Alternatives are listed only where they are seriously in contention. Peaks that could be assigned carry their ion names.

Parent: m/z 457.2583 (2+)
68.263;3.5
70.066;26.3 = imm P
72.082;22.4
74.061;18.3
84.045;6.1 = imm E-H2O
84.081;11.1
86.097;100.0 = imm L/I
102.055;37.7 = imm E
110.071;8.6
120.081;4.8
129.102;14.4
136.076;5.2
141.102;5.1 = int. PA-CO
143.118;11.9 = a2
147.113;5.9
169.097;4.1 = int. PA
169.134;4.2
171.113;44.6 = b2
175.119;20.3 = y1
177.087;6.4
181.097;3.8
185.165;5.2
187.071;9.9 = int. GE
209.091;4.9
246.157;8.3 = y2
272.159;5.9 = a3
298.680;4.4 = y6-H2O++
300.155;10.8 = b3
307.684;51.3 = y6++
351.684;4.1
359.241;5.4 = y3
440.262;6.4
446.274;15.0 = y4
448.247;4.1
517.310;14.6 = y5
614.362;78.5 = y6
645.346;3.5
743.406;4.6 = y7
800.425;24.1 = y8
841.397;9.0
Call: LGEPASIAR
Conf.: very strong, 99%
Molecular formula: C39H68N12O13
Calculated mass: 912.5029 Da
Precursor mass error: -0.9 ppm
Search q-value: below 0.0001
Stretches of unproven order: none

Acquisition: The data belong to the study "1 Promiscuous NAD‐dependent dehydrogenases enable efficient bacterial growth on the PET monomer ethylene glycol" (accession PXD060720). The sample derives from Paracoccus denitrificans SD1. The study asks which enzymes let Paracoccus denitrificans grow on the PET monomer ethylene glycol. Label-free whole-cell proteomics compared cells grown on ethylene glycol with cells grown on glyoxylate, and also profiled laboratory-evolved strains grown on ethylene glycol. Sample details: material: cells. Proteins were proteolysed with trypsin. The peptide ions were fragmented by HCD; the mass spectrometer was Orbitrap Exploris 480.